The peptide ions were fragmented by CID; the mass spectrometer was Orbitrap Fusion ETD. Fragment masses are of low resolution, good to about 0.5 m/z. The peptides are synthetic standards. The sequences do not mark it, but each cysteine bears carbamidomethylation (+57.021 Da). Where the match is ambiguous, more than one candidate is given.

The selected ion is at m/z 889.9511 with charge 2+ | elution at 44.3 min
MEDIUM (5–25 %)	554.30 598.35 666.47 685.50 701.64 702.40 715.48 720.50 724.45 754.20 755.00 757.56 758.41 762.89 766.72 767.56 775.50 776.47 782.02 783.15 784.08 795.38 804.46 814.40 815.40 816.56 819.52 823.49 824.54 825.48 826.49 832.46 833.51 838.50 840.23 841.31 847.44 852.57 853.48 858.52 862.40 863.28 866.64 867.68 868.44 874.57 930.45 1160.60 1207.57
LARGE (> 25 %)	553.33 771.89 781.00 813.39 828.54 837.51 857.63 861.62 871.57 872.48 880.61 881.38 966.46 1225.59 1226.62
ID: SHLIFSQPSYADTLIS (confidence 0.99)
Modified residues: none
Theoretical neutral mass: 1777.8887 Da
Mass error: -0.6 ppm
Intensity explained: 26%
Bonds covered: 5 of 15
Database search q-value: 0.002
Observed mass: 1777.888 Da
Specificity: one end was not made by the enzyme
Fragment ions: {"966.46": "y9", "598.35": "b5", "685.50": "b6", "813.39": "b7", "1160.60": "b10", "781.00": "b14++", "795.38": "b7-H2O", "837.51": "b15++ or y15-H2O++", "880.61": "precursor-H2O++", "814.40": "b7 isotope"}